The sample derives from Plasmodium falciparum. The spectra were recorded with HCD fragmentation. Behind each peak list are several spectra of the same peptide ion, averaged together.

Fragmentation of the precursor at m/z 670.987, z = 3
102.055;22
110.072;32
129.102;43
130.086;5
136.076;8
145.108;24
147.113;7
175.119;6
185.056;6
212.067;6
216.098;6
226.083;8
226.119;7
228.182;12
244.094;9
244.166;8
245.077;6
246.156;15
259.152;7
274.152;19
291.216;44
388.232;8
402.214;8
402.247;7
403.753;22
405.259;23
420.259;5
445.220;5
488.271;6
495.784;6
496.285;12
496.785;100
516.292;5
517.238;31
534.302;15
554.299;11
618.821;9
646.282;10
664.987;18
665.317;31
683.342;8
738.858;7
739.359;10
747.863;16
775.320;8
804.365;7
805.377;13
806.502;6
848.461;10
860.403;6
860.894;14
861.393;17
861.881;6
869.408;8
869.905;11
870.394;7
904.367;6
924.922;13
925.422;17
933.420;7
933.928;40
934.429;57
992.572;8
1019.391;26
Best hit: [iTRAQ4plex]-EQDEEEDGEK[iTRAQ4plex]ENK[iTRAQ4plex]
Match confidence: 0.99
Runners-up: n/a
PTMs: an iTRAQ 4-plex tag on the N-terminus, an iTRAQ 4-plex tag on K10 and an iTRAQ 4-plex tag on K13; Matched intensity: 61%; Cleavages seen: 11 of 12; Protein: Surface protein P113 (P113, Q8ILP3); Protein positions: 856-868; Protein's organism: Plasmodium falciparum; Order not fixed by the main ion series: G8-E9
Ion assignments:
102.055;22 imm(E)
110.072;32 ?
129.102;43 ?
130.086;5 ?
136.076;8 ?
145.108;24 intact tag
147.113;7 ?
175.119;6 ?
185.056;6 ?
212.067;6 ?
216.098;6 QD-CO internal
226.083;8 ?
226.119;7 ?
228.182;12 ?
244.094;9 QD internal
244.166;8 ?
245.077;6 DE internal
246.156;15 a1
259.152;7 ?
274.152;19 b1
291.216;44 y1
388.232;8 y2-NH3
402.214;8 b2
402.247;7 EK[iTRAQ4plex] internal
403.753;22 y4(2+)
405.259;23 y2
420.259;5 ?
445.220;5 ?
488.271;6 y6-NH3(2+)
495.784;6 ?
496.285;12 ?
496.785;100 y6(2+)
516.292;5 y3-H2O
517.238;31 b3
534.302;15 y3
554.299;11 y7(2+)
618.821;9 y8(2+)
646.282;10 b4
664.987;18 precursor-H2O(3+)
665.317;31 precursor-NH3(3+)
683.342;8 y9(2+)
738.858;7 y10-H2O(2+)
739.359;10 y10-H2O(2+) M+1
747.863;16 y10(2+)
775.320;8 b5
804.365;7 ?
805.377;13 y11(2+)
806.502;6 y4
848.461;10 ?
860.403;6 y12-H2O(2+)
860.894;14 ?
861.393;17 ?
861.881;6 ?
869.408;8 y12(2+)
869.905;11 y12(2+) M+1
870.394;7 y12(2+) M+2
904.367;6 b6
924.922;13 ?
925.422;17 ?
933.420;7 ?
933.928;40 ?
934.429;57 ?
992.572;8 y6
1019.391;26 b7